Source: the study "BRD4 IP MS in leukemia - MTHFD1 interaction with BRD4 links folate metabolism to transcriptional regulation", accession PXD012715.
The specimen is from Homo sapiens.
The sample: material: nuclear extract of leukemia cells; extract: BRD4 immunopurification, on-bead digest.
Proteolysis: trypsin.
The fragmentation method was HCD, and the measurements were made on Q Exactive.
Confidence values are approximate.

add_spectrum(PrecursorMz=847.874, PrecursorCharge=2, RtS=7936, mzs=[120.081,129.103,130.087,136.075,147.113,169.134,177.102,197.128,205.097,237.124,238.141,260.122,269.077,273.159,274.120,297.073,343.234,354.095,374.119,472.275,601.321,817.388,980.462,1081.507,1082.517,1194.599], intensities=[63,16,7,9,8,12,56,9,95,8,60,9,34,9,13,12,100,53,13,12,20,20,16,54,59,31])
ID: GFC(mmts)FITYTDEEPVK 0.99
Theoretical neutral mass: 1693.7368 Da | Share of listed intensity explained: 88% | Cleavages seen: 10 of 13 | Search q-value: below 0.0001 | Species: Homo sapiens
Peaks accounted for: 120.081: imm(F) | 129.103: y(1)-H2O | 130.087: y(1)-NH3 | 136.075: imm(Y) | 147.113: y(1) | 169.134: int. PV-CO | 177.102: a(2) | 197.128: int. PV | 205.097: b(2) | 269.077: int. FC(mmts)-CO | 297.073: int. FC(mmts) | 343.234: y(3) | 354.095: b(3) | 374.119: int. DEE | 472.275: y(4) | 601.321: y(5) | 817.388: y(7) | 980.462: y(8) | 1081.507: y(9) | 1082.517: y(9) M+1 | 1194.599: y(10)